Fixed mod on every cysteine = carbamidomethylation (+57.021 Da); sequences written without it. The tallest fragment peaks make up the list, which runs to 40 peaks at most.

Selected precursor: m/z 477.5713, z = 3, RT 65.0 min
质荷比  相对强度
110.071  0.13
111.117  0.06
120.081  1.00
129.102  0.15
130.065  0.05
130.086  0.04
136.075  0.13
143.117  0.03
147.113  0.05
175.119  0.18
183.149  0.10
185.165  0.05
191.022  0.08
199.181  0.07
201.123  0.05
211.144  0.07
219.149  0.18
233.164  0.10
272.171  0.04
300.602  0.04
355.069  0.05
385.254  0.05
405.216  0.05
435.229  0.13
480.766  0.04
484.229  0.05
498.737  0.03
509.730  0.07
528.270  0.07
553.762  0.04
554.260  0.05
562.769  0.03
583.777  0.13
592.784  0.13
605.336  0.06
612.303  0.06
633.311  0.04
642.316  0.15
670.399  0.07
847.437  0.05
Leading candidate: FVEADLIGYPLR with a calcium ion in place of two protons (+37.947 Da) (unlocalised)
Confidence: 0.90
Precursor neutral mass: 1429.692 Da
Matched peaks:
120.08  Imm-F
175.12  y1
219.15  a2
642.32  y11++
583.78  y10-H2O++
592.78  y10++
136.08  Imm-Y
183.15  int(PL-CO)
211.14  int(PL)
528.27  y9++
605.34  y5
385.25  y3
484.23  y8-NH3++
633.31  y11-H2O++

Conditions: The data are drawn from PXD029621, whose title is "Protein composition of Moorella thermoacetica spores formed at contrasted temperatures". The sample was sourced from Moorella thermoacetica ATCC 39073. Conditions of this sample: strain: ATCC 39073; material: spores; treatment: sporulation at 55 °C; medium: meat liver agar; extract: total spore protein extract. The digestion used trypsin. Setup: Exactive Plus, HCD.